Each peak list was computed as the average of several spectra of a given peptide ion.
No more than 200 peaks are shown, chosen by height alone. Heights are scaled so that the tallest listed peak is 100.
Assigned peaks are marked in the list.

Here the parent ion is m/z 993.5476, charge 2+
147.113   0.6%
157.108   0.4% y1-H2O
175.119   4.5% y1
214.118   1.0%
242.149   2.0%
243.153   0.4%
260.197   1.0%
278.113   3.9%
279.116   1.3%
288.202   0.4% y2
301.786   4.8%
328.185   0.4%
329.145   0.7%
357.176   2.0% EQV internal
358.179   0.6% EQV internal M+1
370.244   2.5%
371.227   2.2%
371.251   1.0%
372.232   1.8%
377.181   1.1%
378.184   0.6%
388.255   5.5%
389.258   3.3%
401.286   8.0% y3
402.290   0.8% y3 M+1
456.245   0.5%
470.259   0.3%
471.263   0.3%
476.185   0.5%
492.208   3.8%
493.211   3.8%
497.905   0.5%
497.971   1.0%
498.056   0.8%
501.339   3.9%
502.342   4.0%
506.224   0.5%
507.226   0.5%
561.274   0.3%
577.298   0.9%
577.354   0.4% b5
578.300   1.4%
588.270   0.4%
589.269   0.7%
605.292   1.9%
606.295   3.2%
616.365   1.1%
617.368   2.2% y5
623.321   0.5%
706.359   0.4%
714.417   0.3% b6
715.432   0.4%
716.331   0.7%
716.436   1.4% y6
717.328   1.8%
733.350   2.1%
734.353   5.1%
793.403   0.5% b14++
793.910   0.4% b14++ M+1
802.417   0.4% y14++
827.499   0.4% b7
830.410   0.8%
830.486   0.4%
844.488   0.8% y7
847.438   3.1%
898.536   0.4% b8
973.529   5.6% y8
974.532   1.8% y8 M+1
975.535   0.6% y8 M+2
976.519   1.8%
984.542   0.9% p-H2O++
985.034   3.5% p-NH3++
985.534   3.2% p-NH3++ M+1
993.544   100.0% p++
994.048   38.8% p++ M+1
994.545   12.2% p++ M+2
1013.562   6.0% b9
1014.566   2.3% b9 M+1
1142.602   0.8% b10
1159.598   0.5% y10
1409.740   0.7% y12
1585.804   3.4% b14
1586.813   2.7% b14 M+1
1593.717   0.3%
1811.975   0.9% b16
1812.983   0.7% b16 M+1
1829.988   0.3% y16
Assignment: RLIGHHIADEQVTDILR [0.99]
Modified residues: none; Bond coverage: 13 of 16; Taxon: Escherichia coli; Order not shown by the fragments: G4-H5, T13-D14

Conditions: Organism: Escherichia coli. Peptide fragmentation: HCD.